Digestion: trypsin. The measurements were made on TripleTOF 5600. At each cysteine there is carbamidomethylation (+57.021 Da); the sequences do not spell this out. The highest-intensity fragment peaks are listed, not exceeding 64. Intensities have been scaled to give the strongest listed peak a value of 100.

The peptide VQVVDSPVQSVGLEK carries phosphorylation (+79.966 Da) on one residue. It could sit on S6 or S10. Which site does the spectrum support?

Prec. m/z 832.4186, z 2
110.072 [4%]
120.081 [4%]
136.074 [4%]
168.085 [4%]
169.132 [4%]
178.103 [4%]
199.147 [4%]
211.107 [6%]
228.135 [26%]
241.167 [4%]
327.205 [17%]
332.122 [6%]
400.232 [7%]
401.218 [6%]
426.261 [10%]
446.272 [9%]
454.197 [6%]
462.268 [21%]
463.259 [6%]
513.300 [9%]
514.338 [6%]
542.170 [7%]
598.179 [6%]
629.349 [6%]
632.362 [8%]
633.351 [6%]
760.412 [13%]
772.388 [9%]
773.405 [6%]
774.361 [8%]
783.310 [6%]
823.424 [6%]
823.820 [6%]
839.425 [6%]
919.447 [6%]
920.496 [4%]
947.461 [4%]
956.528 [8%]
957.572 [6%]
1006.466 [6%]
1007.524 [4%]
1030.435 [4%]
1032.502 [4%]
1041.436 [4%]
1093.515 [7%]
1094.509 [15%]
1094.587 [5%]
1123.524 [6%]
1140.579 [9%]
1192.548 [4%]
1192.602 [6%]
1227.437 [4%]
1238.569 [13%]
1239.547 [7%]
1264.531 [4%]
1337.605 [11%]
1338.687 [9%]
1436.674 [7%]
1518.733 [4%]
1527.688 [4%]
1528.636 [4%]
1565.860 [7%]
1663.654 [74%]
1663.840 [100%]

What is seen for y6 at 632.362, y7 at 760.412 and y9 at 956.528 fits S6 and does not fit S10. Assigned site S6: VQVVDS(ph)PVQSVGLEK.

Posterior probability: 99%
Assignments: 632.362 y6; 760.412 y7; 956.528 y9; 1123.524 y10; 1238.569 y11; 228.135 b2; 327.205 b3; 1140.579 y11-H3PO4; 774.361 y14-NH3^2; 211.107 b2-NH3; 823.424 precursor-H2O^2; 1663.840 precursor